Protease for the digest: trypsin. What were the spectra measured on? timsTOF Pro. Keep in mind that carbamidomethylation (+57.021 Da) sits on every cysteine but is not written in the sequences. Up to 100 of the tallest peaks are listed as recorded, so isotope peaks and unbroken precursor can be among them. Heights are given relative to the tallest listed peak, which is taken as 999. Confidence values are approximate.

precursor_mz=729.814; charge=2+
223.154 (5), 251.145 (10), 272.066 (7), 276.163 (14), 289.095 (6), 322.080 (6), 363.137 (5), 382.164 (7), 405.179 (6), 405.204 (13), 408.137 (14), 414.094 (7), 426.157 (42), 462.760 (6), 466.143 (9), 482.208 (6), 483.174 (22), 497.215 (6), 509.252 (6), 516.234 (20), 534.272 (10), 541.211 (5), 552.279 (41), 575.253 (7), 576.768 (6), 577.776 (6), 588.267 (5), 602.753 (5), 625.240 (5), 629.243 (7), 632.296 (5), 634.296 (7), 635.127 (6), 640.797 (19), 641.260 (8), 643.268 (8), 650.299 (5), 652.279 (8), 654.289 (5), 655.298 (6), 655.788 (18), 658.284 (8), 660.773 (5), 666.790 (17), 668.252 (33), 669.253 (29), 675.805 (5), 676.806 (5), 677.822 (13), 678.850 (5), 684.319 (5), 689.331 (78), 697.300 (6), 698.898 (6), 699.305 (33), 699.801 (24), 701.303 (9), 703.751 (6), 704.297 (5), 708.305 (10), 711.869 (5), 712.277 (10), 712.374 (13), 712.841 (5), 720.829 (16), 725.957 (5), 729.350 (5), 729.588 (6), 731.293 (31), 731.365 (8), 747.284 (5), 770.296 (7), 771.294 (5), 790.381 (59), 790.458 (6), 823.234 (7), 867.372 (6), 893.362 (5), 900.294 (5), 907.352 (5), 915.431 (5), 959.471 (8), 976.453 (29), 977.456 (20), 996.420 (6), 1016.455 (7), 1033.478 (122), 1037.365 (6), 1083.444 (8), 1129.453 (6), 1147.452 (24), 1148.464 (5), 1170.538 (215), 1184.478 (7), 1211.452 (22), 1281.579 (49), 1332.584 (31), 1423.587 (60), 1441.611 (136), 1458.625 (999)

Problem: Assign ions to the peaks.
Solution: 1458.625 parent+, 1170.538 y9+, 1033.478 y8+, 689.331 y5+, 790.381 y6+, 1281.579 y10-NH3+, 426.157 b3+, 552.279 y4+, 976.453 y7+, 483.174 b4+, 977.456 y7+ M+1, 640.797 y10-H2O++, 408.137 b3-H2O+, 276.163 y2+, 405.204 y3+, 534.272 y4-H2O+, 466.143 b4-NH3+, 272.066 b2-NH3+, 1016.455 y8-NH3+, 770.296 b6+, 576.768 y9-H2O++, 289.095 b2+, 482.208 internal HGWT, 907.352 b7+, 771.294 b6+ M+1

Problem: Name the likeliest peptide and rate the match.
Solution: CQHGWTHFETR
Reliability: confident, 99%
Could also be: none